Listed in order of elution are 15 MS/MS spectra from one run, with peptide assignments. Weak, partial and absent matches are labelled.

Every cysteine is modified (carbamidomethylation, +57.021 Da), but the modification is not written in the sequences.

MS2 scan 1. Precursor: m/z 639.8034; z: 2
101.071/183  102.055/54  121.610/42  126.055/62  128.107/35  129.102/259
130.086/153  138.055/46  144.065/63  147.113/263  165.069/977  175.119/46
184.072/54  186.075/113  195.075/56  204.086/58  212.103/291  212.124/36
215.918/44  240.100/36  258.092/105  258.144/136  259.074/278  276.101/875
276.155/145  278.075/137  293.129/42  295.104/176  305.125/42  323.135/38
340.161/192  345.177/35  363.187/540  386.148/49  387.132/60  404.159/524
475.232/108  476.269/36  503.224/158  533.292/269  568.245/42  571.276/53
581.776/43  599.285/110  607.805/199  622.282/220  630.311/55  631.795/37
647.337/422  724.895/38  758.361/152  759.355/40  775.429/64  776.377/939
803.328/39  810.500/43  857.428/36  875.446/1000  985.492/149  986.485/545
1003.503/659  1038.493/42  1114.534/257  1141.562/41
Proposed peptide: M[Oxidation]QQVENGLSEK, probability 99%
Modifications: oxidation on M1 | Bond coverage: 9 of 10 | Taxon: Homo sapiens
Peak identities: immonium Q (101.071); immonium E (102.055); y1-H2O+ (129.102); y1-NH3+ (130.086); y1+ (147.113); b2-CH4SO+ (212.103); b2-H2O+ (258.092); y2-H2O+ (258.144); b2-NH3+ (259.074); b2+ (276.101); y2+ (276.155); b3-CH4SO+ (340.161); y3-H2O+ (345.177); y3+ (363.187); b3-H2O+ (386.148); b3-NH3+ (387.132); b3+ (404.159); a4+ (475.232); y4+ (476.269); b4+ (503.224); y5+ (533.292); precursor-CH4SO++ (607.805); y6-NH3+ (630.311); y6+ (647.337); y7-H2O+ (758.361); y7-NH3+ (759.355); y7+ (776.377); b7+ (803.328); y8-H2O+ (857.428); y8+ (875.446); y9-H2O+ (985.492); y9-NH3+ (986.485); y9+ (1003.503); y10-NH3+ (1114.534)

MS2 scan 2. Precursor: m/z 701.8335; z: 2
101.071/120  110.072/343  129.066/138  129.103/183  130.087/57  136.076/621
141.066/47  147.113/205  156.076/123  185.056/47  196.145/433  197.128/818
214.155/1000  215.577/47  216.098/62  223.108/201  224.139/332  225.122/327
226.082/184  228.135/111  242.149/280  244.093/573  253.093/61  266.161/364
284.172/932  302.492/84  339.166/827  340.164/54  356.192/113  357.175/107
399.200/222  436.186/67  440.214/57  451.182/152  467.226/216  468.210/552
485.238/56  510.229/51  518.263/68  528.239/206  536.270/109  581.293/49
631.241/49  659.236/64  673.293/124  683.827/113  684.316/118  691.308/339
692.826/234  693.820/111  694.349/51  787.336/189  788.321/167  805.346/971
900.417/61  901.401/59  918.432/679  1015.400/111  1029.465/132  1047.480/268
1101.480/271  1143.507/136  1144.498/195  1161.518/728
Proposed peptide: QLNEINYEDHK, probability 99%
Modifications: none | Bond coverage: 9 of 10 | Taxon: Homo sapiens
Peak identities: a1+ (101.071); immonium H (110.072); y1-H2O+ (129.103); y1-NH3+ (130.087); immonium Y (136.076); y1+ (147.113); a2+ (214.155); int(NE-CO) (216.098); b2-H2O+ (224.139); b2-NH3+ (225.122); int(NE-H2O) (226.082); int(LN) (228.135); b2+ (242.149); int(NE) (244.093); int(DH) (253.093); y2-H2O+ (266.161); y2+ (284.172); b3-NH3+ (339.166); b3+ (356.192); int(LNE) (357.175); y3+ (399.200); b4-H2O+ (467.226); b4-NH3+ (468.210); b4+ (485.238); y4-H2O+ (510.229); y4+ (528.239); b5-NH3+ (581.293); y5-H2O+ (673.293); y5+ (691.308); precursor-H2O++ (692.826); b6-H2O+ (694.349); y6-H2O+ (787.336); y6-NH3+ (788.321); y6+ (805.346); y7-H2O+ (900.417); y7-NH3+ (901.401); y7+ (918.432); y8-H2O+ (1029.465); y8+ (1047.480); b9-H2O+ (1101.480); y9-H2O+ (1143.507); y9-NH3+ (1144.498); y9+ (1161.518)

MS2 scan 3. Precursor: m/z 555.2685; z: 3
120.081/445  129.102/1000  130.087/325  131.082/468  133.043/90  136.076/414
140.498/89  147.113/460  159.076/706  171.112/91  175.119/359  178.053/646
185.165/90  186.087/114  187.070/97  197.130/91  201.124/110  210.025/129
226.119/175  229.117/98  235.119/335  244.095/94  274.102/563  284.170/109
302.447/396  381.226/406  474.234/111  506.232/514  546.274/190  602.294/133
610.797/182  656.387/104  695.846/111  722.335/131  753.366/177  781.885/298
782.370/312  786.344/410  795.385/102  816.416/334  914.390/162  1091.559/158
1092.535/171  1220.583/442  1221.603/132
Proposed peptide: TGDAVEFQCKFPHK, probability 99%
Modifications: only the fixed ones | Bond coverage: 10 of 13 | Taxon: Homo sapiens
Peak identities: immonium F (120.081); y1-H2O+ (129.102); y1-NH3+ (130.087); a2+ (131.082); immonium C(cam) (133.043); y1+ (147.113); b2+ (159.076); int(AV) (171.112); int(DA) (187.070); int(VE-CO) (201.124); int(VE) (229.117); int(PH) (235.119); b3+ (274.102); y2+ (284.170); y3+ (381.226); y8++ (546.274); y9-NH3++ (602.294); y9++ (610.797); y5+ (656.387); y11++ (695.846); y12++ (753.366); y13++ (781.885); y6+ (816.416); y8+ (1091.559); y9+ (1220.583)

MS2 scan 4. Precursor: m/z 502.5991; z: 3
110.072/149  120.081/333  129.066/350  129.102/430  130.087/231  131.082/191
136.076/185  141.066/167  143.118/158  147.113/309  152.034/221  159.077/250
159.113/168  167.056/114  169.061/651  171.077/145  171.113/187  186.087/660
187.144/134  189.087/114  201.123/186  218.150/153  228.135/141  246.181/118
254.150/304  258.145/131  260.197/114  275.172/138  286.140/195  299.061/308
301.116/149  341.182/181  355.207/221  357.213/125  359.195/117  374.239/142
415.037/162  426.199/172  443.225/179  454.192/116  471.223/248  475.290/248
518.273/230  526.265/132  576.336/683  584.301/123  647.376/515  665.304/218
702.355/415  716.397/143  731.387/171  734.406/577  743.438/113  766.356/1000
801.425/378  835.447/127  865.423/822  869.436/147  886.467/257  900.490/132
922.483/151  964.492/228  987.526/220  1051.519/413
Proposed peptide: IGQDGISTSATTNLK, probability 99%
Modifications: none | Bond coverage: 11 of 14 | Taxon: Homo sapiens
Peak identities: y1-H2O+ (129.102); y1-NH3+ (130.087); a2+ (143.118); y1+ (147.113); b2+ (171.113); int(GIS) (258.145); y2+ (260.197); int(DGI) (286.140); int(GQD) (301.116); y3-NH3+ (357.213); y7-NH3++ (359.195); y3+ (374.239); a5+ (443.225); b5-NH3+ (454.192); b5+ (471.223); y4+ (475.290); y5+ (576.336); b6+ (584.301); y6+ (647.376); y7-H2O+ (716.397); y7+ (734.406); y8+ (835.447); y9+ (922.483)
Probable second peptide in the scan: GQGTLSVVTM[Oxidation]YHAK [z=3] - b2+ (186.087); y2+ (218.150); y3+ (355.207); y4+ (518.273); y5+ (665.304); y6+ (766.356); y7+ (865.423); y8+ (964.492); y9+ (1051.519)

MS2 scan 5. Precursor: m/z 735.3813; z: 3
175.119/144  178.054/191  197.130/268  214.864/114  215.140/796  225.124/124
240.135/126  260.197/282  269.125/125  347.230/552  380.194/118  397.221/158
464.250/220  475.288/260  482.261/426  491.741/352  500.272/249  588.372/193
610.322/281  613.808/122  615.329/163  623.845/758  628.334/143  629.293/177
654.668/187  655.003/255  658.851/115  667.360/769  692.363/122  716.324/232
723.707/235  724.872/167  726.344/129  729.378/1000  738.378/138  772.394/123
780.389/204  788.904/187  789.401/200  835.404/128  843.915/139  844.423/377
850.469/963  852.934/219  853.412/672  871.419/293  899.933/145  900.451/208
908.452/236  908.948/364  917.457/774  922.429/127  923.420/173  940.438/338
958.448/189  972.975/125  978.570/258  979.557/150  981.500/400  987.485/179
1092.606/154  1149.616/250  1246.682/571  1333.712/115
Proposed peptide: ELKEQQDSPGNKDFLQSLK, probability 99%
Modifications: none | Bond coverage: 15 of 18 | Taxon: Homo sapiens
Peak identities: a2+ (215.140); b2-H2O+ (225.124); y2+ (260.197); int(PGN) (269.125); y3+ (347.230); int(PGNK) (397.221); y4+ (475.288); b4-H2O+ (482.261); b4+ (500.272); y5+ (588.372); b5-H2O+ (610.322); y11-NH3++ (615.329); y11++ (623.845); b5+ (628.334); y17+++ (654.668); y17+++ isotope (655.003); y12-NH3++ (658.851); y12++ (667.360); y18+++ (692.363); y13++ (724.872); b13-H2O++ (726.344); precursor-H2O+++ (729.378); b6-H2O+ (738.378); y14-NH3++ (780.389); y14++ (788.904); y14++ isotope (789.401); y15-NH3++ (844.423); y7+ (850.469); y15++ (852.934); b7-H2O+ (853.412); b7+ (871.419); y16-H2O++ (908.452); y16-NH3++ (908.948); y16++ (917.457); b8-H2O+ (940.438); b8+ (958.448); b17++ (972.975); y8+ (978.570); y17++ (981.500); y9+ (1092.606); y11+ (1246.682); y12+ (1333.712)

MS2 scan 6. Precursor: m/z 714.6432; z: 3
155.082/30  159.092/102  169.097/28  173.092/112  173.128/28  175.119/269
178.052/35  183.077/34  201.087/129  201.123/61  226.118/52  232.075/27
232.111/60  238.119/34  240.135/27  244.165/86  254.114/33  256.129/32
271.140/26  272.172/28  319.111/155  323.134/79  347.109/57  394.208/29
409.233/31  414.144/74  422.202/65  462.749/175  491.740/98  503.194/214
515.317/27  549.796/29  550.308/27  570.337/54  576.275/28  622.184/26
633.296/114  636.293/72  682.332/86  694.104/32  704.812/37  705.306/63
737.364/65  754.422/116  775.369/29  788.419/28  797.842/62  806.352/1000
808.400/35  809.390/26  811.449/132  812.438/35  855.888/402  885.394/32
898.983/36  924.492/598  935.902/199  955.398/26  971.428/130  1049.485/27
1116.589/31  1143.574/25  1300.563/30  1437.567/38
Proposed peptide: EAACVWCNGEEYRGAVDR, probability 90%
Modifications: only the fixed ones | Bond coverage: 7 of 17 | Taxon: Homo sapiens
Peak identities: immonium W (159.092); a2+ (173.092); y1+ (175.119); b2-H2O+ (183.077); b2+ (201.087); int(AC) (232.075); b3-H2O+ (254.114); b4-H2O+ (414.144); y10++ (576.275); y11++ (633.296); y13-NH3++ (797.842); y13++ (806.352); y14++ (855.888); y15++ (935.902); y16++ (971.428)

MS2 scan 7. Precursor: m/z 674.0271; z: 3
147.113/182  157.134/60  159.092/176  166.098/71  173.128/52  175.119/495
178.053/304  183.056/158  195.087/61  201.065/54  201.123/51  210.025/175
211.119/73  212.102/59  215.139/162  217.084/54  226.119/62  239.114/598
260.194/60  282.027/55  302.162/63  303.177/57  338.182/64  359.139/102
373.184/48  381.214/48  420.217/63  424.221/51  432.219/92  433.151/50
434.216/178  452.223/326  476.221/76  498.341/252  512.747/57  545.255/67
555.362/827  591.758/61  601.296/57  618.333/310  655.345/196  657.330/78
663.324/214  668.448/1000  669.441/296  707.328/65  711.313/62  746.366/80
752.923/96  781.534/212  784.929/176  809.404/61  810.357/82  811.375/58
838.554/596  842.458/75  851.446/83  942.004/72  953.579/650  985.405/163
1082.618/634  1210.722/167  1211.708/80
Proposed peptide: HTVNPNM[Oxidation]KEDGILGPIIR, probability 99%
Modifications: oxidation on M7 | Bond coverage: 14 of 17 | Taxon: Homo sapiens
Peak identities: int(TV-CO) (173.128); y1+ (175.119); int(TV) (201.123); a2+ (211.119); int(NP) (212.102); b2+ (239.114); b3+ (338.182); int(PNM[Oxidation]) (359.139); b4-H2O+ (434.216); b4+ (452.223); y4+ (498.341); y5+ (555.362); b10++ (591.758); b6+ (663.324); y6+ (668.448); y7+ (781.534); y14++ (784.929); b7+ (810.357); y8+ (838.554); y17++ (942.004); y9+ (953.579); y10+ (1082.618); y11+ (1210.722)

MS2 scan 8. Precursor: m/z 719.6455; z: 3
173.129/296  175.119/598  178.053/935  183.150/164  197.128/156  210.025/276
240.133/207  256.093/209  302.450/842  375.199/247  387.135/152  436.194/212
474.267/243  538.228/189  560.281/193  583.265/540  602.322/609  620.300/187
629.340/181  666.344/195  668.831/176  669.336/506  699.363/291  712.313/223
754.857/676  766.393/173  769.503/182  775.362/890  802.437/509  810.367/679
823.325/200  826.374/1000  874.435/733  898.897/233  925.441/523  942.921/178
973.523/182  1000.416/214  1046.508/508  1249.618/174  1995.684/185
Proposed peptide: GTDSCQGDSGGPLVCFEKDK, probability 90%
Modifications: only the fixed ones | Bond coverage: 7 of 19
Peak identities: b3-H2O+ (256.093); y5+ (666.344); y12++ (668.831); y14++ (754.857); y15-NH3++ (810.367); y6+ (826.374); y16++ (898.897); y7+ (925.441); y11+ (1249.618)

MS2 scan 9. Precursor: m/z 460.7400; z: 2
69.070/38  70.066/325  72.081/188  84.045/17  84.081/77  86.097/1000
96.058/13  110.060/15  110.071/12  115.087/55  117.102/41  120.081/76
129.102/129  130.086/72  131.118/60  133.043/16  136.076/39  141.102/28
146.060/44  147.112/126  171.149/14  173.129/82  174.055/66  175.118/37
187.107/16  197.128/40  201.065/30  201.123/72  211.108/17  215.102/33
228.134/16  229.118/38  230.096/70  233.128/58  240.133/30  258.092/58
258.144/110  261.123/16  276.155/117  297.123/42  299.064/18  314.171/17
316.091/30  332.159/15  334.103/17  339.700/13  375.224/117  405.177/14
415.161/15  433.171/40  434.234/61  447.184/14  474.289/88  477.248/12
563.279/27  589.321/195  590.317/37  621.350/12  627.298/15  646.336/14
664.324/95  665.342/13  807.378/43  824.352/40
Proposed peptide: SLMDWIR, probability 30%
Peak identities: immonium L/I (86.097); a2+ (173.129); y1+ (175.118); b2+ (201.123); b3+ (332.159); b4+ (447.184); y3+ (474.289); y4+ (589.321)

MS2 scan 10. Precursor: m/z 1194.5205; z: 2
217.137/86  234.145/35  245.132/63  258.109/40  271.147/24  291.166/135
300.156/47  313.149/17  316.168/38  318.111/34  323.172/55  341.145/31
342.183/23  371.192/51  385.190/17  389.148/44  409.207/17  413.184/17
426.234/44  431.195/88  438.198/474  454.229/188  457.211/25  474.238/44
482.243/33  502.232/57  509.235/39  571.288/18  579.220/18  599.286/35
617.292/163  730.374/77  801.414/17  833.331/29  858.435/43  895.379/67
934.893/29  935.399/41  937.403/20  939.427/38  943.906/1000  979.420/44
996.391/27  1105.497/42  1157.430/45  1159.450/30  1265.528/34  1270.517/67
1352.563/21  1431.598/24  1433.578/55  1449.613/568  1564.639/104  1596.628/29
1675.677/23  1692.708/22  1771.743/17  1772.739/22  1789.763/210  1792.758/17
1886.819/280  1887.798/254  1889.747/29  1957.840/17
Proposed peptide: MLADAPPQDPSCCSGALYYGSK, probability 99%
Modifications: only the fixed ones | Bond coverage: 18 of 21 | Taxon: Homo sapiens
Peak identities: a2+ (217.137); y2+ (234.145); b2+ (245.132); int(ADA) (258.109); y3+ (291.166); int(LAD) (300.156); b3+ (316.168); int(PPQ) (323.172); int(PQD) (341.145); int(LADA) (371.192); b4-H2O+ (413.184); b4+ (431.195); int(PPQD) (438.198); y4+ (454.229); a5+ (474.238); b5+ (502.232); a6+ (571.288); b6+ (599.286); y5+ (617.292); y6+ (730.374); y7+ (801.414); y8+ (858.435); y16++ (895.379); y17-H2O++ (934.893); y17-NH3++ (935.399); b9+ (939.427); y17++ (943.906); y18++ (979.420); y10+ (1105.497); y11+ (1265.528); y12+ (1352.563); y13-H2O+ (1431.598); y13+ (1449.613); y14+ (1564.639); y15-NH3+ (1675.677); y15+ (1692.708); b17+ (1771.743); y16-NH3+ (1772.739); y16+ (1789.763); y17+ (1886.819); y18+ (1957.840)

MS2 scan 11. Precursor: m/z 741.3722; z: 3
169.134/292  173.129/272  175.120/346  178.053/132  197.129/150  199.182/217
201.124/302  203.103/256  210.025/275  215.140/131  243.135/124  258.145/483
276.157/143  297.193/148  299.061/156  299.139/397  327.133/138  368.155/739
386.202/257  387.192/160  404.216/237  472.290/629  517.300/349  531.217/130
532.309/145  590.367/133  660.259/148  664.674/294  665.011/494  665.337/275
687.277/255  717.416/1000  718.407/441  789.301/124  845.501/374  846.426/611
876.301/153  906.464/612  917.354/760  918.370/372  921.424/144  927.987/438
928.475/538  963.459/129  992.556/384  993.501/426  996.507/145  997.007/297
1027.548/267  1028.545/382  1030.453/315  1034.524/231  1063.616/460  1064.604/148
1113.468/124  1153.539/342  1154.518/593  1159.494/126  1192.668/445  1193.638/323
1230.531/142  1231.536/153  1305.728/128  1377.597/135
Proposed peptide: TEHYEEQIEAFKSIIQEK, probability 99%
Modifications: none | Bond coverage: 14 of 17 | Taxon: Homo sapiens
Peak identities: a2+ (203.103); y2-H2O+ (258.145); y2+ (276.157); b3+ (368.155); y3-H2O+ (386.202); y3-NH3+ (387.192); y3+ (404.216); y4+ (517.300); b4+ (531.217); y9++ (532.309); b5+ (660.259); y16+++ (664.674); y16+++ isotope (665.011); y6+ (717.416); b6+ (789.301); y7+ (845.501); b7+ (917.354); y15++ (927.987); y16++ (996.507); y16++ isotope (997.007); b8+ (1030.453); y9+ (1063.616); b9+ (1159.494); y10+ (1192.668); b10+ (1230.531); b10+ isotope (1231.536); y11+ (1305.728); b11+ (1377.597)

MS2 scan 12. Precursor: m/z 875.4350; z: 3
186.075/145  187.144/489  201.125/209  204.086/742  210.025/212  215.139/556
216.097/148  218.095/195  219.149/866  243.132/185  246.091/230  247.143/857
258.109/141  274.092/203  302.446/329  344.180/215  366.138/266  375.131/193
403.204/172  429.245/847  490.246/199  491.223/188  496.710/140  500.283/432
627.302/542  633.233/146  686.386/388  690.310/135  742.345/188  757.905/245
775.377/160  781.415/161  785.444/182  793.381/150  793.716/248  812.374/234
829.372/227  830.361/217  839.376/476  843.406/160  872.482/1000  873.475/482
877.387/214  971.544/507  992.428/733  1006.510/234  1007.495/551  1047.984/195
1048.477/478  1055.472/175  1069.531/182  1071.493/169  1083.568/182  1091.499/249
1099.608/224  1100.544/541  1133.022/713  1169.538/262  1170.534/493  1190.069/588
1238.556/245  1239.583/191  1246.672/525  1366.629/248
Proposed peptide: VFIGINDLEKEGAFVYSDHSPMR, probability 99%
Modifications: none | Bond coverage: 13 of 22 | Taxon: Homo sapiens
Peak identities: a2+ (219.149); b2+ (247.143); int(EGA) (258.109); y3+ (403.204); y4+ (490.246); y8++ (496.710); y5+ (627.302); y21+++ (793.381); y21+++ isotope (793.716); y14++ (812.374); y7+ (829.372); b8+ (872.482); y8+ (992.428); y18++ (1047.984); y18++ isotope (1048.477); y9+ (1091.499); y20++ (1133.022); y10+ (1238.556); y12+ (1366.629)

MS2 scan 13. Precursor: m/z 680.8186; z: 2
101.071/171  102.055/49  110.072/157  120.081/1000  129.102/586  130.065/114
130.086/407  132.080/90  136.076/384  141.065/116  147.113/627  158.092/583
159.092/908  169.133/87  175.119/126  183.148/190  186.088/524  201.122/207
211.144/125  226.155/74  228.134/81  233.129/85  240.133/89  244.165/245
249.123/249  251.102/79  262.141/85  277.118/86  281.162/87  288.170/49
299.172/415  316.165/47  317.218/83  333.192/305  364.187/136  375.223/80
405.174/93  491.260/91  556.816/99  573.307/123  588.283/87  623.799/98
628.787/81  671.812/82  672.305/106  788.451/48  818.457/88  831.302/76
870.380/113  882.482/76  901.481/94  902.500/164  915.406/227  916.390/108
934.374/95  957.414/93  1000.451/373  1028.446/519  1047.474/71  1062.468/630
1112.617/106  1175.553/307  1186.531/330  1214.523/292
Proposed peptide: QGLSHTADM[Oxidation]QTR, probability 85%
Modifications: oxidation on M9 | Bond coverage: 4 of 11 | Taxon: Homo sapiens
Peak identities: a1+ (101.071); immonium H (110.072); a2+ (158.092); y1+ (175.119); b2+ (186.088); b3-H2O+ (281.162); b3+ (299.172); y10++ (588.283); precursor-H2O++ (671.812); precursor-NH3++ (672.305); b9+ (957.414); y9+ (1062.468); y10+ (1175.553); b11+ (1186.531)

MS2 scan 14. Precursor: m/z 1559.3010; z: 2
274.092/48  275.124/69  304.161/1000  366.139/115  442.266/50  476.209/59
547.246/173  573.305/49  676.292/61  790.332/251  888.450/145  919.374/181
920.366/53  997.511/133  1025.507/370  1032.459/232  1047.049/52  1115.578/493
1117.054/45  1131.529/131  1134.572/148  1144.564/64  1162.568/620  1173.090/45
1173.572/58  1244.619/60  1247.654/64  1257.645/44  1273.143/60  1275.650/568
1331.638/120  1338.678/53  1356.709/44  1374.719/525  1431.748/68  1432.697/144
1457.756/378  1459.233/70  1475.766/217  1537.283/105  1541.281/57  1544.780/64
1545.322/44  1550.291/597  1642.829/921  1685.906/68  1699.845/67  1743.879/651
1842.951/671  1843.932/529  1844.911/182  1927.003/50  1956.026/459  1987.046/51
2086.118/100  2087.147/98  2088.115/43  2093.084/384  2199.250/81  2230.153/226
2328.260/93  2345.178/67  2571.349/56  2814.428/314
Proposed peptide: SILQMSLDHHIVTPLTSLVIENEAGDER, probability 99%
Modifications: none | Bond coverage: 21 of 27 | Taxon: Homo sapiens
Peak identities: int(HH) (275.124); y2+ (304.161); b4+ (442.266); y4+ (476.209); y5+ (547.246); b5+ (573.305); y6+ (676.292); y7+ (790.332); b8+ (888.450); y8+ (919.374); a9+ (997.511); b9+ (1025.507); y9+ (1032.459); y19++ (1047.049); y20++ (1115.578); y10+ (1131.529); a10+ (1134.572); b10-H2O+ (1144.564); b10+ (1162.568); y21++ (1173.090); y11+ (1244.619); a11+ (1247.654); b11-H2O+ (1257.645); y23++ (1273.143); b11+ (1275.650); y12+ (1331.638); y24++ (1338.678); b12-H2O+ (1356.709); b12+ (1374.719); y13+ (1432.697); b13-H2O+ (1457.756); y26++ (1459.233); b13+ (1475.766); precursor-H2O++ (1550.291); y15+ (1642.829); b15+ (1685.906); y16+ (1743.879); y17+ (1842.951); y18+ (1956.026); b19+ (2086.118); y19+ (2093.084); y20+ (2230.153); b21+ (2328.260); y21+ (2345.178); b23+ (2571.349); b26+ (2814.428)

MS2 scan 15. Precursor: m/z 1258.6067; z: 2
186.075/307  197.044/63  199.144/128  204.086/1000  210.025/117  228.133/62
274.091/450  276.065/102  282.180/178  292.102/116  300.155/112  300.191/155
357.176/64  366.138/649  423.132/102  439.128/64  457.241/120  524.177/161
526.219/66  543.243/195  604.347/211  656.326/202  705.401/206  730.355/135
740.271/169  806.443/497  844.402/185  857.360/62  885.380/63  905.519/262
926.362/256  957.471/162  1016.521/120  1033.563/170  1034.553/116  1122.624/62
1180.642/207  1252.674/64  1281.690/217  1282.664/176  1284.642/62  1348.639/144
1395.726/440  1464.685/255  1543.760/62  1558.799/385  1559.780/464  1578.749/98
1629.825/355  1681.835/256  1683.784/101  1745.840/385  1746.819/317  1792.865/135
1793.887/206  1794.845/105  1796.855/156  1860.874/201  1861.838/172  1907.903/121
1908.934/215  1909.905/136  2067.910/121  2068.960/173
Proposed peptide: DALENIDPATQMM[Oxidation]ILNCIYFK, probability 50%; else DALENIDPATQM[Oxidation]MILNCIYFK, probability 40%
Same sequence; the site is what is uncertain.
Taxon: Homo sapiens
Peak identities (top candidate): b3+ (300.155); y3+ (457.241); b5-NH3+ (526.219); b5+ (543.243); b6+ (656.326); y5+ (730.355); y6+ (844.402); y7+ (957.471); y10-CH4SO+ (1284.642); y10+ (1348.639); y14-CH4SO+ (1681.835); y14+ (1745.840); y15+ (1860.874)
Probable second peptide in the scan: VVTFCDYAYNTFQVTTGGMVLK [z=2] - b2+ (199.144); b3+ (300.191); y6+ (604.347); y7+ (705.401); y8+ (806.443); b7+ (885.380); y11+ (1180.642); y12+ (1281.690); y13+ (1395.726); y14+ (1558.799); y15+ (1629.825)

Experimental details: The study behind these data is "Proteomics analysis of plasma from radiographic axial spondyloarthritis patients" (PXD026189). Source organism: Homo sapiens. Plasma proteomics of biologic-naive axial spondyloarthritis patients before and during treatment with the TNF inhibitor adalimumab, sampled at baseline, day 3-5, week 2 and week 14. Patients were classified as responders or non-responders by ASAS20 at week 14 to find markers of treatment effect and response. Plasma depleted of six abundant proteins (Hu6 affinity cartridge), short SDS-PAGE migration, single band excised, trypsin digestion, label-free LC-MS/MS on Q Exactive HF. Recorded for this sample: material: depleted plasma; treatment: adalimumab; clinical group: axial spondyloarthritis, non-responder. Proteins were digested with trypsin. For these measurements the instrument was Q Exactive HF.